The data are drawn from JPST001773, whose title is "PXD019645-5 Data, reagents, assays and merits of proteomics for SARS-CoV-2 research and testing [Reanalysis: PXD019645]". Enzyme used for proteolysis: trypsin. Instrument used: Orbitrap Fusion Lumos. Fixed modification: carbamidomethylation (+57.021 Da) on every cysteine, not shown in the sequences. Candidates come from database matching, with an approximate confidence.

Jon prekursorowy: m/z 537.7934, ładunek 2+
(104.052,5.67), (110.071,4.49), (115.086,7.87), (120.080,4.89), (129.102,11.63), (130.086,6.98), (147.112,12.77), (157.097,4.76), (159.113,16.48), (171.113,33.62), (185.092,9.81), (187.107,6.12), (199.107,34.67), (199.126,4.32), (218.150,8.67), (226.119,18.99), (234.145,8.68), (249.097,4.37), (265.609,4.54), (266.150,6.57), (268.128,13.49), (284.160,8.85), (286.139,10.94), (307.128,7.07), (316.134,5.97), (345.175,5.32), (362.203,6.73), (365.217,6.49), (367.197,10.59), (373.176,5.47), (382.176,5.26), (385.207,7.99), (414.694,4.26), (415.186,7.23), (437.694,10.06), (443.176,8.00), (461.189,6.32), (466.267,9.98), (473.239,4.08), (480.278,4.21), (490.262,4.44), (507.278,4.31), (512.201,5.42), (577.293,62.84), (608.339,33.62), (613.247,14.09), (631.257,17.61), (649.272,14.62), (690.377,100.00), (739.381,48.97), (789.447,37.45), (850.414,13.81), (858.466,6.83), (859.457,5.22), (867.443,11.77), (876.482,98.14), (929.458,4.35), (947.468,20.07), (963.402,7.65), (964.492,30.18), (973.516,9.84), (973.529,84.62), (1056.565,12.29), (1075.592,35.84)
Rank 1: TPSVLSQQSK
Certainty: 99%
Molecular formula: C45H79N13O17
Calculated monoisotopic mass: 1073.5717 Da
Error: +0.5 ppm
Matched intensity: 60%
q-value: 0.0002
Residues whose order the peaks leave open: none
Ions assigned: 147.112 y1, 234.145 y2, 362.203 y3, 490.262 y4, 577.293 y5, 690.377 y6, 789.447 y7, 876.482 y8, 973.529 y9, 199.107 b2, 286.139 b3, 385.207 b4, 129.102 y1-H2O, 130.086 y1-NH3, 345.175 y3-NH3, 473.239 y4-NH3, 858.466 y8-H2O, 859.457 y8-NH3, 268.128 b3-H2O, 367.197 b4-H2O, 480.278 b5-H2O, 171.113 a2, 157.097 int. PS-CO, 159.113 int. SV-CO, 185.092 int. PS, 187.107 int. SV, 266.150 int. PSV-H2O, 284.160 int. PSV